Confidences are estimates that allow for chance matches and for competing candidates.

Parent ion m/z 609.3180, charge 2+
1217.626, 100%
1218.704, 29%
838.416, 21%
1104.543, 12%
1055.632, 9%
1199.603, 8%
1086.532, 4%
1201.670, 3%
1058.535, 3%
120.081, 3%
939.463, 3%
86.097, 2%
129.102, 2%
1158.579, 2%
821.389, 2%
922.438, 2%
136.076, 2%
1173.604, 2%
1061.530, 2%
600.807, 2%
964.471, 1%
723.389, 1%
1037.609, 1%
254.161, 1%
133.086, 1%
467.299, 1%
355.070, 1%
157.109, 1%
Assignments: y8 = 964.471, y9 = 1061.530, b2 = 254.161, b6 = 723.389, b7 = 838.416, b8 = 939.463, b9 = 1086.532, b7-NH3 = 821.389, b8-NH3 = 922.438, a9 = 1058.535, prec-NH3++ = 600.807, prec = 1217.626, imm L/I = 86.097, imm F = 120.081
Peptide candidates:
1. RPRPSEDTFL - 0.99
Mods: none
Elemental formula: C53H84N16O17
Explained intensity: 66%
From protein: Protein phosphatase 1 regulatory subunit 35 (PPP1R35, Q8TAP8)
Precursor neutral mass: 1216.621 Da

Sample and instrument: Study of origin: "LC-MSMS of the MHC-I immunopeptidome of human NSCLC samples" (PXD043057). In terms of species, the sample is from Homo sapiens. Experimental condition: material: lung tumor tissue; clinical group: non-small cell lung carcinoma; extract: MHC class I immunoprecipitation (W6/32), eluted peptides. Keep in mind that nobody digested this sample with a protease before measuring it. Note that the instrument was orbitrap.